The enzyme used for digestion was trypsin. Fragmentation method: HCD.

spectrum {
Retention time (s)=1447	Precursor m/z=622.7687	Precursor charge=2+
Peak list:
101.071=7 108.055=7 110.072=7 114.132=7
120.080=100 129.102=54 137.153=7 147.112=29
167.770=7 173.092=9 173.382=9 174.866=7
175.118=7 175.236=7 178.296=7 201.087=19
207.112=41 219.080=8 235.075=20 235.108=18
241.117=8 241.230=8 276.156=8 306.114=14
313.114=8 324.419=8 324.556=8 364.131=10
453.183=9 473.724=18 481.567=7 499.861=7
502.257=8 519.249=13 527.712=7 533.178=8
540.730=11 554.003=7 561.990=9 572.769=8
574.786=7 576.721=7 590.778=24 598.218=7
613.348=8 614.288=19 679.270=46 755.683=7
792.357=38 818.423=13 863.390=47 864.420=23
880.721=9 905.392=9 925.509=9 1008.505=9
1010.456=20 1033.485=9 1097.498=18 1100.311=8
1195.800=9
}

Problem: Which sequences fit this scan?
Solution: {"FSM(ox)ALC(cam)DQEK": "almost certain"}

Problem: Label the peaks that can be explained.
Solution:
imm(Q) 101.071
imm(F) 120.080
y1-H2O 129.102
y1 147.112
a2 207.112
int M(ox)A 219.080
int SM(ox) 235.075
b2 235.108
y2 276.156
int SM(ox)A 306.114
b3-H2O 364.131
b4 453.183
y4 519.249
y9-NH3++ 540.730
y5 679.270
y6 792.357
y7 863.390

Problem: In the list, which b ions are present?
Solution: b2 and b4.

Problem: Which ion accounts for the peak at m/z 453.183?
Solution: m/z 453.183: b4, the first 4 residues (FSMA), charge 1+.

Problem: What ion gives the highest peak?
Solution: Assignment for m/z 120.080: imm(F), i.e. the immonium ion of phenylalanine.

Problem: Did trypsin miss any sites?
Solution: No site was missed.